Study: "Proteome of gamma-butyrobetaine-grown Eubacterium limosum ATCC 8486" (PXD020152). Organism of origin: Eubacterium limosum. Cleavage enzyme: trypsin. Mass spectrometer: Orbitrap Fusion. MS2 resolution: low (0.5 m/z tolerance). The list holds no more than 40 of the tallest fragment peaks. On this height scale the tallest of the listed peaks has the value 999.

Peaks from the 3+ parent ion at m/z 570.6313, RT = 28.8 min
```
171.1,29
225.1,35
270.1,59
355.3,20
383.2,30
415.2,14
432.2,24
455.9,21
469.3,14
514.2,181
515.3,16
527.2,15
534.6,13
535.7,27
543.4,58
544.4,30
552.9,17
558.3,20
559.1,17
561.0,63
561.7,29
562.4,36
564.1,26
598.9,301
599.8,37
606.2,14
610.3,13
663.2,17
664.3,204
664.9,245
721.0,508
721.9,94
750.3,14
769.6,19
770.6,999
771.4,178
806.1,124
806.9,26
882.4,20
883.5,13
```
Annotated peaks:
y11++: 598.9
y12++ +M: 664.3
y13++ +I: 721.0
y14++ +V: 770.6
y15++ +A: 806.1
b2 +VA: 171.1
b3 +V: 270.1
b4 +I: 383.2
b5 +M: 514.2
b5 M+1: 515.3
Call: VAVIMGSDSDFDVVKK (0.90)
Molecular formula: C75H124N18O25S; Calculated mass: 1708.8706 Da; Error: +0.9 ppm; Explained intensity: 68%; Cleavages seen: 5 of 15; Protein's organism: Eubacterium limosum; Neutral mass: 1708.872 Da